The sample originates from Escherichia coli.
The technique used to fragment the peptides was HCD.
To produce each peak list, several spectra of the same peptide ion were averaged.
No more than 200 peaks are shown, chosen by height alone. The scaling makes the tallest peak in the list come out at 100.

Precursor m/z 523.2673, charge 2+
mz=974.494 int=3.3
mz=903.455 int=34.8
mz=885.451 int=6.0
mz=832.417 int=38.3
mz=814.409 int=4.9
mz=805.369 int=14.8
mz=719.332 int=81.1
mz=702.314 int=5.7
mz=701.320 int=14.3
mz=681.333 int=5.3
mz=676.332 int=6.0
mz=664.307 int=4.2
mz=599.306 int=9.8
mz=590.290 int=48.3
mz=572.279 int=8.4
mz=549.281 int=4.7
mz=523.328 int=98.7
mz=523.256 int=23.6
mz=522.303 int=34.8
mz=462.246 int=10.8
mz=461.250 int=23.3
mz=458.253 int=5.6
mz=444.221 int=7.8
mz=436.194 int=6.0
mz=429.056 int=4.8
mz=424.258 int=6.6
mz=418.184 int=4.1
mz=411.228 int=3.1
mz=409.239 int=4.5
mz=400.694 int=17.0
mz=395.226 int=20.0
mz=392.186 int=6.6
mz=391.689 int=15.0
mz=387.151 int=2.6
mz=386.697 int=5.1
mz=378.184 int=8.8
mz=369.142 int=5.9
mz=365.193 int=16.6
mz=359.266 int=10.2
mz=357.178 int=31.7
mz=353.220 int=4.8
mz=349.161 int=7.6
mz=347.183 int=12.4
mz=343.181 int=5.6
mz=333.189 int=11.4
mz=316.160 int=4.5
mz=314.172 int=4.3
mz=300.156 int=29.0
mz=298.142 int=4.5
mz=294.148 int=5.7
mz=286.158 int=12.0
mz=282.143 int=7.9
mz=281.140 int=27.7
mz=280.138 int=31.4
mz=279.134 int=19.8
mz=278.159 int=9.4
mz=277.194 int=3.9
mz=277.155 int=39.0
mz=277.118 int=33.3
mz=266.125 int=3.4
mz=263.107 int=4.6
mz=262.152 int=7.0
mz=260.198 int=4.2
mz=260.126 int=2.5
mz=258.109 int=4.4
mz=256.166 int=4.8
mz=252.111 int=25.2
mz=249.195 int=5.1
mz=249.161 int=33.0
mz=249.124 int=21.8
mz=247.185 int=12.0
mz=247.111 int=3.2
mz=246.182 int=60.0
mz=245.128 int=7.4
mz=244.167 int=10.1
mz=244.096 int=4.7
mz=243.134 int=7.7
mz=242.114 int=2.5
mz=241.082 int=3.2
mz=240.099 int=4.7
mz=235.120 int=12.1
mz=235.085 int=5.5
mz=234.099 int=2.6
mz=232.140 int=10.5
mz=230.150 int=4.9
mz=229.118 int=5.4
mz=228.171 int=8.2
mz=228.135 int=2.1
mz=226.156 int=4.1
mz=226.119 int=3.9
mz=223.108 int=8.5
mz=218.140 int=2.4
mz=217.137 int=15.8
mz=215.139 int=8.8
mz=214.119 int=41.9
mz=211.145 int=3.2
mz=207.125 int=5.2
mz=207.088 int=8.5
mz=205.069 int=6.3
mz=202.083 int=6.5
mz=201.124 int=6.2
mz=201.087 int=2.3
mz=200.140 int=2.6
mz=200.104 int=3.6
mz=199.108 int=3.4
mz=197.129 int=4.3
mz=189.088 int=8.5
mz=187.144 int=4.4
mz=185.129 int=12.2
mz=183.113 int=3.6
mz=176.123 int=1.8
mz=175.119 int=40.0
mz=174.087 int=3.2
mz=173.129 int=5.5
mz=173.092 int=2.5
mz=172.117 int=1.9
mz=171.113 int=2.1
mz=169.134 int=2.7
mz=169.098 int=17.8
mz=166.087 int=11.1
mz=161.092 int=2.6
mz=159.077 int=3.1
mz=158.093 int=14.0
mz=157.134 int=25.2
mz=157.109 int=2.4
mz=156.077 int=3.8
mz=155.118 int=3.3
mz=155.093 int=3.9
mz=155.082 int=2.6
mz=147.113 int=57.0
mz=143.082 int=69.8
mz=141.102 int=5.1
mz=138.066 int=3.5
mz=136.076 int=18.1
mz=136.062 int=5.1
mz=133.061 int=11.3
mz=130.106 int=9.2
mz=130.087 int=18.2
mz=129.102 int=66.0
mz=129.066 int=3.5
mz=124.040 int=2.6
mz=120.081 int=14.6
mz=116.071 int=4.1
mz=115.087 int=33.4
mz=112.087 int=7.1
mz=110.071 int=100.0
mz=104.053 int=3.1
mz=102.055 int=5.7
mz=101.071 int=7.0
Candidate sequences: {"AAALEEQASR": "99%"}
Mods: none
Elemental formula: C42H72N14O17
Theoretical neutral mass: 1044.5200 Da
Cleavages seen: 9 of 9
Marked peaks:
y6+ 719.332
b2+ 143.082
y5+ 590.290
b3+ 214.119
y1+ 175.119
y7+ 832.417
y8+ 903.455
a2+ 115.087
y4+ 461.250
y6-H2O+ 701.320
y1-NH3+ 158.093
y3+ 333.189
y4+ iso1 462.246
y5-H2O+ 572.279
y4-NH3+ 444.221
y2-NH3+ 245.128
imm. R-NH3 112.087
y2+ 262.152
imm. Q 101.071
y8-H2O+ 885.451
int(EEQ-H2O) 369.142
y6-H2O+ iso1 702.314
imm. E 102.055
y7-H2O+ 814.409
int(AAL) 256.166
y3-NH3+ 316.160
int(ALE) 314.172
y9+ 974.494
int(EEQ) 387.151
y1-H2O+ 157.109
y1+ iso1 176.123